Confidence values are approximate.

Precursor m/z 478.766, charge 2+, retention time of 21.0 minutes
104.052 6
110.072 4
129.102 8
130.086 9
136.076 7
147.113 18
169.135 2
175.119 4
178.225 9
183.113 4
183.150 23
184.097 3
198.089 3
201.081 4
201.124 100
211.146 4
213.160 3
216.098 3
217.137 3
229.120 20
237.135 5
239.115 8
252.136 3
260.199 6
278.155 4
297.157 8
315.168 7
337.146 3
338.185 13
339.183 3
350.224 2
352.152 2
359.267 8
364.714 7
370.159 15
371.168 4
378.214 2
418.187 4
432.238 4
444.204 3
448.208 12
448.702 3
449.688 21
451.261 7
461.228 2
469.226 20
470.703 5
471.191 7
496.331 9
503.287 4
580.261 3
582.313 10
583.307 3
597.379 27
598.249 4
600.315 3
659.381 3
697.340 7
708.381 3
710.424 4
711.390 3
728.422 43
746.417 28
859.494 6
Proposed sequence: DLMTHVIK, almost certain
Mods: none | Formula: C42H73N11O12S | Calculated monoisotopic mass: 955.5161 Da | Cleavages seen: 6 of 7 | Cleavage: one end was not made by the enzyme | Residues the ladder does not order: D1-L2
Ions assigned: 104.052 -> immonium M, 110.072 -> immonium H, 129.102 -> y1-H2O+, 130.086 -> y1-NH3+, 147.113 -> y1+, 201.124 -> a2+, 213.160 -> int. VI, 229.120 -> b2+, 237.135 -> int. HV, 239.115 -> int. TH, 260.199 -> y2+, 338.185 -> int. THV, 350.224 -> int. HVI, 359.267 -> y3+, 364.714 -> y6++, 370.159 -> int. MTH, 469.226 -> int. MTHV, 496.331 -> y4+, 580.261 -> b5-H2O+, 597.379 -> y5+, 697.340 -> b6+, 711.390 -> y6-NH3+, 728.422 -> y6+

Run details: Material from Pyropia haitanensis was analysed. Recorded for this sample: material: thalli; treatment: desiccation to 5% relative water content. The proteins had been digested by trypsin. Acquisition: HCD on Orbitrap Fusion Lumos.